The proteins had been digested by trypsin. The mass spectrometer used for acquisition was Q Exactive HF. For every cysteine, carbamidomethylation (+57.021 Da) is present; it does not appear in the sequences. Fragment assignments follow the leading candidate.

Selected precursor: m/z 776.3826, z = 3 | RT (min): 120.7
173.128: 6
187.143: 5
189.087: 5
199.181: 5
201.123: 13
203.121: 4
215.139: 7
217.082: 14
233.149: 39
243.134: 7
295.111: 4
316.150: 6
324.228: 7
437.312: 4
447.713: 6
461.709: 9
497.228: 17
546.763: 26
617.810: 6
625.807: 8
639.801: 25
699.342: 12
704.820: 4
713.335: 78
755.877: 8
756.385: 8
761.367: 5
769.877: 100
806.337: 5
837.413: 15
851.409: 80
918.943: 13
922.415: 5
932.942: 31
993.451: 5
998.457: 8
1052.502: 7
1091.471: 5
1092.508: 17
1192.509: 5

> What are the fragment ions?
y2+ 233.15, b8+ 922.42, b8++ 461.71, b9+ 993.45, b9++ 497.23, b10+ 1092.51, b10++ 546.76, b11++ 639.80, b12++ 713.34, b13++ 769.88, b14++ 851.41, b15++ 932.94, b16++ 998.46, y2-H2O+ 215.14, b12-NH3++ 704.82, b13-NH3++ 761.37, int(VT-CO) 173.13, int(VT) 201.12, int(YM) 295.11

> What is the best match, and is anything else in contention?
AARDEQNHAVWFLYYMVTL, probability 0.99

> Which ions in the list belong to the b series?
b8, b9, b10, b11, b12, b13, b14, b15 and b16.

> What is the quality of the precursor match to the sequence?
The theoretical value, m/z 776.3808, yields a relative error of +2.4 ppm.